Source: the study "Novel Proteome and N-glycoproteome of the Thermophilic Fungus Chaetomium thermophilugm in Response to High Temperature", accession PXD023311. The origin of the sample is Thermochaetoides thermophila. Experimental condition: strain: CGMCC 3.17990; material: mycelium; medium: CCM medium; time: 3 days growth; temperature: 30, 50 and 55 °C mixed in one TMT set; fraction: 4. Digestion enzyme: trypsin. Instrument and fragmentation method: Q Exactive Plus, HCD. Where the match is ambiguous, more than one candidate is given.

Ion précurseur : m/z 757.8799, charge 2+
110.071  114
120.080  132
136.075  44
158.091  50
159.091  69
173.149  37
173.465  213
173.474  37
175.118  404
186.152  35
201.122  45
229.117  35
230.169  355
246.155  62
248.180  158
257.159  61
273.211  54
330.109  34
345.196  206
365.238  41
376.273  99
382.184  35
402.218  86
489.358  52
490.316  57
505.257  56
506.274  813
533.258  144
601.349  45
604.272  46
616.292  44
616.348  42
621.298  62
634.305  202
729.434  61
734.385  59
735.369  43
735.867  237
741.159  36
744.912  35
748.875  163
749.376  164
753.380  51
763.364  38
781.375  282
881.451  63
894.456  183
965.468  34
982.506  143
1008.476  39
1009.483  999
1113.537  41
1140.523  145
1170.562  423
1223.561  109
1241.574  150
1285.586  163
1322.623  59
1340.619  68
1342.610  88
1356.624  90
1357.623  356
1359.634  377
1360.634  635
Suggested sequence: [TMT6plex]-DGMTFLDMTVR
How sure: 0.99
Alternative assignments: none
Mods: a TMT 6/10/11-plex tag on the N-terminus; Elemental formula: C62[13C]4H108N15[15N]O20S2; Share of listed intensity explained: 63%; Bonds covered: 10 of 10; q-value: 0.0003; Organism: Chaetomium thermophilum; Precursor neutral mass: 1513.745 Da; Stretches of unproven order: none
Marked peaks: 120.080 imm. F, 158.091 y1-17, 175.118 y1, 201.122 internal-TV, 229.117 internal-LD, 230.169 whole tag, 257.159 y2-17, 345.196 b1, 402.218 b2, 505.257 a3, 506.274 y4, 533.258 b3, 604.272 y5-17, 616.292 b4-18, 621.298 y5, 634.305 b4, 734.385 y6, 748.875 precursor-18^2+, 749.376 precursor-18^2+ 13C, 753.380 a5, 763.364 b5-18, 781.375 b5, 881.451 y7, 894.456 b6, 965.468 y8-17, 982.506 y8, 1009.483 b7, 1113.537 y9, 1140.523 b8, 1170.562 y10, 1223.561 b9-18, 1241.574 b9, 1322.623 b10-18